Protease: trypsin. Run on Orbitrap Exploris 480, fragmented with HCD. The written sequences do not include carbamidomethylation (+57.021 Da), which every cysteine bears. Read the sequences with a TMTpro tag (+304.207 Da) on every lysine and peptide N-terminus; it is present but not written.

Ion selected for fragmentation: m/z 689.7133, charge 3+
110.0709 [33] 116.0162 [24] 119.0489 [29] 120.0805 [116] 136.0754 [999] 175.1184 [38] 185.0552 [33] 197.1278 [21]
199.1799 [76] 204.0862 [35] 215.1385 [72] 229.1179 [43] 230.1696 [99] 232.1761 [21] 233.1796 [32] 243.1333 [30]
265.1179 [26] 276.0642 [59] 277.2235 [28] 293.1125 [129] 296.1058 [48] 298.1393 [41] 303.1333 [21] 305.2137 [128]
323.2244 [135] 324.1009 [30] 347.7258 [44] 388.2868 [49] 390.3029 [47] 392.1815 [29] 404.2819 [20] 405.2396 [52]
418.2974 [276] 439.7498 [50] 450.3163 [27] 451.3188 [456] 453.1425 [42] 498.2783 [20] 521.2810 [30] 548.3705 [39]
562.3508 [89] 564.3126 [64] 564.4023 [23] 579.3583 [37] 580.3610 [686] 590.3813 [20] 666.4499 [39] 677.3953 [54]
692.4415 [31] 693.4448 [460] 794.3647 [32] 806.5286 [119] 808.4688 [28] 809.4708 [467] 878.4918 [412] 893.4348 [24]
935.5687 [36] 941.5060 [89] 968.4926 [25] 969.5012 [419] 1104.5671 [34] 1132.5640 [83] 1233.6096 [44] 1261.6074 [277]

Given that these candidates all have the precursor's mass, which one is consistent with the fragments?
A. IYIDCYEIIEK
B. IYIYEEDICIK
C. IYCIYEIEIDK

Candidate A, IYIDCYEIIEK.

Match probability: 0.99
Interpreted peaks: y1 (451.3188) | y2 (580.3610) | y3 (693.4448) | y4 (806.5286) | y5 (935.5687) | b1 (418.2974) | b4 (809.4708) | b5 (969.5012) | b6 (1132.5640) | b7 (1261.6074) | y2-18 (562.3508) | a1 (390.3029) | a3 (666.4499) | a5 (941.5060) | a6 (1104.5671) | a7 (1233.6096) | int EI-28 (215.1385) | int ID (229.1179) | int EI (243.1333) | int YE-28 (265.1179) | int DC (276.0642) | int YE (293.1125) | int CY-28 (296.1058) | int CY (324.1009) | int YID (392.1815) | int CYE (453.1425) | immonium Y (136.0754) | cleaved tag (305.2137)